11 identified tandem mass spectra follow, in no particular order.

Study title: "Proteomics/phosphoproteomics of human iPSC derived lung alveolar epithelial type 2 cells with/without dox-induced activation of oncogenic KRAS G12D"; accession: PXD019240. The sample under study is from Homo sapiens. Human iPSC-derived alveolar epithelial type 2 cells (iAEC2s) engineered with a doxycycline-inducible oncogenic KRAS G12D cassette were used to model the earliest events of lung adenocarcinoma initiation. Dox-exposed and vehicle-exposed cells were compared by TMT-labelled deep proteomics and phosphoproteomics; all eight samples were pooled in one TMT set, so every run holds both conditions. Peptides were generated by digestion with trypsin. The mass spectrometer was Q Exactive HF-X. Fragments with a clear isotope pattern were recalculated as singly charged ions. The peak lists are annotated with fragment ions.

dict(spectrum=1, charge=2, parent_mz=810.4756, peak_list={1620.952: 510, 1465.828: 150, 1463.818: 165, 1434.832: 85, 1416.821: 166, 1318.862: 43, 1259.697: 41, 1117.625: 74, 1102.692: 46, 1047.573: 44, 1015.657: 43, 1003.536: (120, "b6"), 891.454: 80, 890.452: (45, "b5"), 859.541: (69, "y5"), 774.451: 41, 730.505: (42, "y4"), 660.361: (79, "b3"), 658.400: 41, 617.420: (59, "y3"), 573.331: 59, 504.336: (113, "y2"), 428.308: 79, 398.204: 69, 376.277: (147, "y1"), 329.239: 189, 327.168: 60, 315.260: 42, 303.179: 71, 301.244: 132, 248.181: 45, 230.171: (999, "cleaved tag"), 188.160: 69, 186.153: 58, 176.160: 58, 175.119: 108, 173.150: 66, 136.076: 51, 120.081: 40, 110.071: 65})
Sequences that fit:
1) (ac)-MEK(tmt)TELIQK(tmt) 0.99

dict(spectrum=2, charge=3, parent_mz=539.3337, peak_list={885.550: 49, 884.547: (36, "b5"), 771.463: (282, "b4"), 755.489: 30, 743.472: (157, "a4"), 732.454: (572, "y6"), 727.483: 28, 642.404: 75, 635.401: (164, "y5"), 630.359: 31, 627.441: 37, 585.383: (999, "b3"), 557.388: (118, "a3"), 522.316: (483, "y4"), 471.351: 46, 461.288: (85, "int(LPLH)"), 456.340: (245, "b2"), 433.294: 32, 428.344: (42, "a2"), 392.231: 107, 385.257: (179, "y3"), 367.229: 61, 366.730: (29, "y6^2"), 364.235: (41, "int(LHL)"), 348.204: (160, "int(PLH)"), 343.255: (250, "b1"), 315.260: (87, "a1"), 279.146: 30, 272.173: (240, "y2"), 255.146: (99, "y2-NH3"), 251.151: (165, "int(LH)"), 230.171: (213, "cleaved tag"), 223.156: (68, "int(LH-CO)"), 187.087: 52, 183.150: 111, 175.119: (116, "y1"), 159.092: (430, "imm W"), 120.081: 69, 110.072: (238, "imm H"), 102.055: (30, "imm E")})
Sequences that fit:
1) (tmt)-LIEWLPLHLPR 0.99

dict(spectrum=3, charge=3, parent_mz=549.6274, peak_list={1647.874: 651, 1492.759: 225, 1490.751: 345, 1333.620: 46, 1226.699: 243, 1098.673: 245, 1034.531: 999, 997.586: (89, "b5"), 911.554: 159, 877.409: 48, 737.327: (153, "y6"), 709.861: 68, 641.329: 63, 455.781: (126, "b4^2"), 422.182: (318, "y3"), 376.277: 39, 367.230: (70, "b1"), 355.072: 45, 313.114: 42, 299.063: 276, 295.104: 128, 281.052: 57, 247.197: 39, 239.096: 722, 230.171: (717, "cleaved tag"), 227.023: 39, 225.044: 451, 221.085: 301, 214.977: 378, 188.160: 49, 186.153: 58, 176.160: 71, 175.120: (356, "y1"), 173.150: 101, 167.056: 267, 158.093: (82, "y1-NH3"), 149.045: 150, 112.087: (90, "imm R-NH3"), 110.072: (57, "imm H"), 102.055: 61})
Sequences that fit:
1) (tmt)-HK(tmt)ADSLDC(cam)SR 0.90

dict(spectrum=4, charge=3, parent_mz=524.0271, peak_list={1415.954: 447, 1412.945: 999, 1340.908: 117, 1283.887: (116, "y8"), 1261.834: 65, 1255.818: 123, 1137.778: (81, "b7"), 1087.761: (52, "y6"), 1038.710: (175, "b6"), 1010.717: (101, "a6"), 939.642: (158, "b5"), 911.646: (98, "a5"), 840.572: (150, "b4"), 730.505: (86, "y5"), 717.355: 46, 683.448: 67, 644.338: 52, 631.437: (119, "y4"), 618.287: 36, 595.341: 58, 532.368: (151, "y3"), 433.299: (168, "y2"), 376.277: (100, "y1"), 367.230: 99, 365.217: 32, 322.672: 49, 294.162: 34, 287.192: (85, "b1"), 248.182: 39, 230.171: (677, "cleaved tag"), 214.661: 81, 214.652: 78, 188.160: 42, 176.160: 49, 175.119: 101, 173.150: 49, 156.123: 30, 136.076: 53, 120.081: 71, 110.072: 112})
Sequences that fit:
1) (tmt)-GPVK(tmt)VVVGK(tmt) 0.99

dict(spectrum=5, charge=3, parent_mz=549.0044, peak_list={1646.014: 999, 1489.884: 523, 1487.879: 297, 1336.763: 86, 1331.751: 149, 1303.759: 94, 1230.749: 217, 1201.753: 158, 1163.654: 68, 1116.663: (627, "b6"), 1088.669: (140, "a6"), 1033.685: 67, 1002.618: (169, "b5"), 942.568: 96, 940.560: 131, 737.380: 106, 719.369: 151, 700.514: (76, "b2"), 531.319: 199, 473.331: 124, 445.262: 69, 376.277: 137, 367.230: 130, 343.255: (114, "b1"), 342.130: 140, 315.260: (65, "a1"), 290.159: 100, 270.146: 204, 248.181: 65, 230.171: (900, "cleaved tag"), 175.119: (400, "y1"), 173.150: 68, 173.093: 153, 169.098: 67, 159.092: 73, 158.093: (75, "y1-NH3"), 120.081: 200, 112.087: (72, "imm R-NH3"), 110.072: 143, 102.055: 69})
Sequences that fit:
1) (tmt)-LK(tmt)AAC(cam)NLLQR 0.99

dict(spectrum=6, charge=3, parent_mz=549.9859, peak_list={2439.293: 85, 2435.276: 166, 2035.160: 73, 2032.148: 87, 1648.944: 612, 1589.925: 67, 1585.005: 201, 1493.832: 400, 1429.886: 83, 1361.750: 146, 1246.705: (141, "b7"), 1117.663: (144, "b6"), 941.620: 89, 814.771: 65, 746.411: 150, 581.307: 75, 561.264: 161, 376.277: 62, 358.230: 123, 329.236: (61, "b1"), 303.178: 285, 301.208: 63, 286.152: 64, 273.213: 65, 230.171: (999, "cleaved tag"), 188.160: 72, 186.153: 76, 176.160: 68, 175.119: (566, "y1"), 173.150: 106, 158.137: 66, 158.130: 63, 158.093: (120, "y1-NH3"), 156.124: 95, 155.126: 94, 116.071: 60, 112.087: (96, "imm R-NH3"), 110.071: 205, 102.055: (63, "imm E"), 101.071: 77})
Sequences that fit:
1) (tmt)-VK(tmt)ETSNENLR 0.90

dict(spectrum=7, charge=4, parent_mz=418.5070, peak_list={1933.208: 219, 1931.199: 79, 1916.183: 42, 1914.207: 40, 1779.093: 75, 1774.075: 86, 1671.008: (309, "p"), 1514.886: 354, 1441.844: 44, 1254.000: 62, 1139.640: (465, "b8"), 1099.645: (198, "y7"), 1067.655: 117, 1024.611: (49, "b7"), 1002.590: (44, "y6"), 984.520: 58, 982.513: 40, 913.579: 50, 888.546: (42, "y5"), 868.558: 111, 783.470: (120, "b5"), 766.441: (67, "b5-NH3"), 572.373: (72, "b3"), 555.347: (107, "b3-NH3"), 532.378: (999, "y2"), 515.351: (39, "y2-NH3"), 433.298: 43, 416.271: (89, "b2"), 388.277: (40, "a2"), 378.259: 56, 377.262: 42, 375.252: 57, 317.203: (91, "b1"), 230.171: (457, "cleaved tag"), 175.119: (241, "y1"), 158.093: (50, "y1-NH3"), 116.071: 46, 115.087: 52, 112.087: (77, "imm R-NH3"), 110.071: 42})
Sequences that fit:
1) (tmt)-SVRPNLQDK(tmt)R 0.99

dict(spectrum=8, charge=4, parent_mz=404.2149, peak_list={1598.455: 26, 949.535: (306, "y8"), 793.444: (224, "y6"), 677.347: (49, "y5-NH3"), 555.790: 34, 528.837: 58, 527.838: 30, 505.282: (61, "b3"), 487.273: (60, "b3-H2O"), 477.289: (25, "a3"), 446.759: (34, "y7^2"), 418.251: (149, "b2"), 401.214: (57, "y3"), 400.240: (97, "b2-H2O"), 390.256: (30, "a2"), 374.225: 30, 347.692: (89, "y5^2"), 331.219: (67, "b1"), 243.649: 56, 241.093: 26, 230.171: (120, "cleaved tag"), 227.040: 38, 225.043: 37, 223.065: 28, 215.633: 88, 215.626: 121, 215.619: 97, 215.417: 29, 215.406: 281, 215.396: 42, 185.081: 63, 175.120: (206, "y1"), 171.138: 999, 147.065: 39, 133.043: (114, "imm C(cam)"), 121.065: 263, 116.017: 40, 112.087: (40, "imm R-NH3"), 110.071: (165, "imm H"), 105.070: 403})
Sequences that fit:
1) (tmt)-TSSC(cam)GVVHRPER 0.99

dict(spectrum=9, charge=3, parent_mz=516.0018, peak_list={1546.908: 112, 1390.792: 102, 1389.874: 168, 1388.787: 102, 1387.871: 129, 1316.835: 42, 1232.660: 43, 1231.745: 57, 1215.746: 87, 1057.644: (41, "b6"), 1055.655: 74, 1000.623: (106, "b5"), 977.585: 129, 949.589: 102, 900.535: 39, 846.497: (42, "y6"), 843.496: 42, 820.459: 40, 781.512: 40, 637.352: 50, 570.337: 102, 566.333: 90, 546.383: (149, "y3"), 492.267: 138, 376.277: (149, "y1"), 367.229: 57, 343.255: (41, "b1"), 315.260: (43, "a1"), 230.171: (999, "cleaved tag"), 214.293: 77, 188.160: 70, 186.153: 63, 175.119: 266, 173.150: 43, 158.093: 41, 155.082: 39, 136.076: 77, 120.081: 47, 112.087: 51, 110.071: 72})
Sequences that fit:
1) (tmt)-LK(tmt)ANDGLK(tmt) 0.90

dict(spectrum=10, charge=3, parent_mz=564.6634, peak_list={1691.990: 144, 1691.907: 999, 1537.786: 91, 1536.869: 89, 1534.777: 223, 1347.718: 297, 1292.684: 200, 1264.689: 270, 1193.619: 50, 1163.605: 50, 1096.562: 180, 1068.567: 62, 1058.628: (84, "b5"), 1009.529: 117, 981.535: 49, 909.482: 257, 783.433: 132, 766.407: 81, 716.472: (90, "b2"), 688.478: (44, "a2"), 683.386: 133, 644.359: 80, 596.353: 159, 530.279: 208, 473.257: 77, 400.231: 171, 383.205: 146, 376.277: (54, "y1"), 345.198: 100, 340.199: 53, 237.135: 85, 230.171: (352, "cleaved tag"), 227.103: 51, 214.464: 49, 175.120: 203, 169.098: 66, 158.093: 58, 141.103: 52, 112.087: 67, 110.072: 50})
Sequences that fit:
1) (tmt)-K(tmt)EVQDEEK(tmt) 0.90

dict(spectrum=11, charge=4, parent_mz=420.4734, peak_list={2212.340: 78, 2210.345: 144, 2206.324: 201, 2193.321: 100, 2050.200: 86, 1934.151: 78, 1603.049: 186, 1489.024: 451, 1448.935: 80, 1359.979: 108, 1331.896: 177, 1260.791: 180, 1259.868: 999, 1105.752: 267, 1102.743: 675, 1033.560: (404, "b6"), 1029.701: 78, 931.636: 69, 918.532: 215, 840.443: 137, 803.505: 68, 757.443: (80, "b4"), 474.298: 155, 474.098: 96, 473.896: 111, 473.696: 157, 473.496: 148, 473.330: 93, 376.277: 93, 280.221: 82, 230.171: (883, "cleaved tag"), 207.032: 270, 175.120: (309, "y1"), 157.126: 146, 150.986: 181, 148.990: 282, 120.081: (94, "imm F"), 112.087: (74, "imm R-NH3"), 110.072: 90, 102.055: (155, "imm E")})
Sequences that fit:
1) (tmt)-RLEEFEGERER 0.90